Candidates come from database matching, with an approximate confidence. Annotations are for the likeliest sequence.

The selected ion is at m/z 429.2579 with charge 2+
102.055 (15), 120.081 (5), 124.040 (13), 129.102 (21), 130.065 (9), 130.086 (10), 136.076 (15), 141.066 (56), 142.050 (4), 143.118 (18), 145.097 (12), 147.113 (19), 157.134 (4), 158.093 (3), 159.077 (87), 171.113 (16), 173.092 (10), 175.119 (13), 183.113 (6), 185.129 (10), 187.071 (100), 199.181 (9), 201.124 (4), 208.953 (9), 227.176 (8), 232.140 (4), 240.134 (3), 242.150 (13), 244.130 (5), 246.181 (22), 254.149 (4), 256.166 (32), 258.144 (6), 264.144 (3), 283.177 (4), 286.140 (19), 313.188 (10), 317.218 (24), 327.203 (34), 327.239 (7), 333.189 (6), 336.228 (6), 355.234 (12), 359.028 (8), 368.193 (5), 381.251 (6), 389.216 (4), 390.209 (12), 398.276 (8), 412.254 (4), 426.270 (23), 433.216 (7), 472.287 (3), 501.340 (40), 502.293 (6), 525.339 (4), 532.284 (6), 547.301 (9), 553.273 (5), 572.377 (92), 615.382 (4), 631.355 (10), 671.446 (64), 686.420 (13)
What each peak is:
b2 187.071
y6 572.377
a2 159.077
y7 671.446
y5 501.340
int(AALA) 327.203
int(AAL) 256.166
y3 317.218
y2 246.181
y1-H2O 129.102
b3 286.140
y1 147.113
int(VA-CO) 143.118
int(VA) 171.113
immonium E 102.055
int(VAA) 242.150
int(VAAL) 355.234
y1-NH3 130.086
int(AL) 185.129
y7++ 336.228
a3 258.144
int(AL-CO) 157.134
Candidate: GEVAALAVK
Probability correct: 99%
Elemental formula: C38H68N10O12
Monoisotopic mass: 856.5018 Da
Precursor mass error: -0.7 ppm
Intensity explained: 65%
Backbone bonds with an ion: 6 of 8
Protein: ATP synthase subunit b (atpF, Q2STE5)
Position in protein: 122-130
Species: Burkholderia thailandensis
Neutral mass: 856.501 Da
Order taken from the database: G1-E2, A5-L6

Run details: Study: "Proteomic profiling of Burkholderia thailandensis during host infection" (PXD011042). The study covers Homo sapiens and Burkholderia thailandensis. Conditions of this sample: extract: total lysate (input); fraction: gel band 9. Proteins were proteolysed with trypsin. Measured on Q Exactive.